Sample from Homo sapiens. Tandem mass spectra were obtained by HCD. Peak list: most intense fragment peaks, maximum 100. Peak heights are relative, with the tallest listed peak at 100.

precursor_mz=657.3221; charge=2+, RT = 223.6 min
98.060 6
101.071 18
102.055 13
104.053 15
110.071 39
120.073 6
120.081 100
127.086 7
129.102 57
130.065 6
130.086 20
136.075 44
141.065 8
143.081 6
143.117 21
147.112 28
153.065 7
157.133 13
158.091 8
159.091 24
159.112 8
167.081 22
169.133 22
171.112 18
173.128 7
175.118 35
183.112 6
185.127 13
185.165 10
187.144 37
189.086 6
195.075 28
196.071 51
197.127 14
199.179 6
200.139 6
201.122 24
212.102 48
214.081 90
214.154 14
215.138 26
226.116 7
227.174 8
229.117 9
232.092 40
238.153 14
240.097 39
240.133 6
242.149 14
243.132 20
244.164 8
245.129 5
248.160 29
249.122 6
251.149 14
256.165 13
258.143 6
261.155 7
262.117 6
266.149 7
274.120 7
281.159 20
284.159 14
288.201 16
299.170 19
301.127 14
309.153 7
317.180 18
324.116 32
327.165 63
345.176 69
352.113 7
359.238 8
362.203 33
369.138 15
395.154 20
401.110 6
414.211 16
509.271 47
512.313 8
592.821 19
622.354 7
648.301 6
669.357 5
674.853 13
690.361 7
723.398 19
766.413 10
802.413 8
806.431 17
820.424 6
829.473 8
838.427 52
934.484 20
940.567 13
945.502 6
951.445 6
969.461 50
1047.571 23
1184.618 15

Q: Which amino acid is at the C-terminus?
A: Lysine, i.e. K.

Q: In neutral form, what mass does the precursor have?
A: M = (m/z − 1.00728) × 2 = 1312.630 Da.

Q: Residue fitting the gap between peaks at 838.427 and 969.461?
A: The residue matching the gap of 131.034 is methionine (M), residue mass 131.040.

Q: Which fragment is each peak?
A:
y1	147.112
y2	248.160
y3	362.203
y4	509.271
y5	622.354
y6	723.398
y7	838.427
y8	969.461
b2	232.092
b3	345.176
y1-H2O	129.102
y1-NH3	130.086
y7-H2O	820.424
b2-H2O	214.081
b3-H2O	327.165
a3	317.180
Imm-M	104.053
Imm-F	120.081

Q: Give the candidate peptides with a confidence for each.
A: [Carbamyl]-STLMDTLFNTK 0.99